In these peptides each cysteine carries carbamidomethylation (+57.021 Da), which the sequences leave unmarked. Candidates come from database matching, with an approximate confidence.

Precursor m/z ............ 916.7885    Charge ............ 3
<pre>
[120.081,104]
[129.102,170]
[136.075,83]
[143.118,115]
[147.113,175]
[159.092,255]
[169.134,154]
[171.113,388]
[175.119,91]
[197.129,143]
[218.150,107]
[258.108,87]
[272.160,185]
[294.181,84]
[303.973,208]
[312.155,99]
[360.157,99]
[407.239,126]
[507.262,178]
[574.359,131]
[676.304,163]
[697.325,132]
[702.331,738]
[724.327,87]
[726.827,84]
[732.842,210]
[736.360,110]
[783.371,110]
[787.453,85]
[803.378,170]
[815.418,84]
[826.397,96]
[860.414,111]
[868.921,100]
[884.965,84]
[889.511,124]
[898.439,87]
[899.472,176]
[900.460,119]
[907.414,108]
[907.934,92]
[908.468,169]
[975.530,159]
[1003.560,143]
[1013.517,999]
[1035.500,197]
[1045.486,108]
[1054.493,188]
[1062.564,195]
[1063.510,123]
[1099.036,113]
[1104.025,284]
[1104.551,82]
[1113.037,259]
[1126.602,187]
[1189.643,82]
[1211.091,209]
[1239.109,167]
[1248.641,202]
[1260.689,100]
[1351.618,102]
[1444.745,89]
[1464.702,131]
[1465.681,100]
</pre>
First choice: VATPVDWKDGDSVMVLPTIPEEEAK with a sodium ion in place of a proton (+21.982 Da) (unlocalised)
P(correct): 40%
Precursor neutral mass: 2747.344 Da
Ion assignments:
y_1-H2O: 129.102
a_2: 143.118
y_1: 147.113
imm W: 159.092
b_2: 171.113
y_2: 218.150
b_3: 272.160
int(PVD): 312.155
y_9^2: 507.262
y_6: 702.331
y_7: 815.418
y_22^3: 826.397
y_16-NH3^2: 860.414
y_16^2: 868.921
b_17-H2O^2: 907.934
y_9: 1013.517
y_10: 1126.602
y_22^2: 1239.109

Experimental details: Source species: Homo sapiens. Sample conditions: strain: RD cell line; EV-A71 strain H; material: cells; medium: DMEM with 2% FBS; treatment: EV-A71 infection + Pien Tze Huang; dose: 20 µg/mL Pien Tze Huang; MOI 0.01; time: 24 h. The enzyme used for digestion was trypsin. MS2 spectra: HCD, acquired on Q Exactive HF.